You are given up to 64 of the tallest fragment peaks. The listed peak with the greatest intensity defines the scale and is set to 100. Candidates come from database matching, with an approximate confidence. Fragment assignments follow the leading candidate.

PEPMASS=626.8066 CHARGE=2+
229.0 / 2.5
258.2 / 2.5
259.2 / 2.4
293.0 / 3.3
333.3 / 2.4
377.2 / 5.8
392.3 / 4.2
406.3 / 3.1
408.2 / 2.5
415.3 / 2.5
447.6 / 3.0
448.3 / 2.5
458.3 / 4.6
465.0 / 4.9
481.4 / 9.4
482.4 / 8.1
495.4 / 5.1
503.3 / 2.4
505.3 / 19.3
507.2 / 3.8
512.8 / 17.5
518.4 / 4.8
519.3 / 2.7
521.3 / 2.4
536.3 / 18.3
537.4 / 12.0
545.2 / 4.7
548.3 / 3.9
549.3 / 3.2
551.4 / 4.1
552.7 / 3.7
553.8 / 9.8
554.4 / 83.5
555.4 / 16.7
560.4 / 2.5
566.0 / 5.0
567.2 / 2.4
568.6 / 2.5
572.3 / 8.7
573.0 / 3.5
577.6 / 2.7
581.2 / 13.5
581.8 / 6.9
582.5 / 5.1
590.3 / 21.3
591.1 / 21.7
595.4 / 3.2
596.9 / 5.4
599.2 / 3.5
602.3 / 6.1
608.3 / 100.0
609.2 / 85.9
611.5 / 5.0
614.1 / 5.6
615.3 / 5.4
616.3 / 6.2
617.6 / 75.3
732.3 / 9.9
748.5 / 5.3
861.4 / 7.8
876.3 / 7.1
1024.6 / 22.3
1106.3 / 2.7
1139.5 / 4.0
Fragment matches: y3 +TEK 377.2, y5 +GA 505.3, y7 +VQ 732.3, y8 +E 861.4, y9 +Y 1024.6, y9++ 512.8, y10 +D 1139.5, b2 +ID 229.0, b3 +Y 392.3, b4 +E 521.3, b8 876.3, y6-NH3 616.3, b4-H2O 503.3, b5-H2O 602.3, p-H2O++ 617.6
First choice: IDYEVQGATEK
Confidence: 0.99
Modifications: none | Calculated mass: 1251.5983 Da | Taxon: Saccharomyces cerevisiae | Order not fixed by the main ion series: V5-Q6, G7-A8, T9-K11

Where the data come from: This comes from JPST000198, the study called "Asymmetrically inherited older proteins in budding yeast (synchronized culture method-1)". Biological source: Saccharomyces cerevisiae. The digestion used trypsin. Acquired on LTQ Orbitrap. Fragment m/z values are accurate only to about 0.5.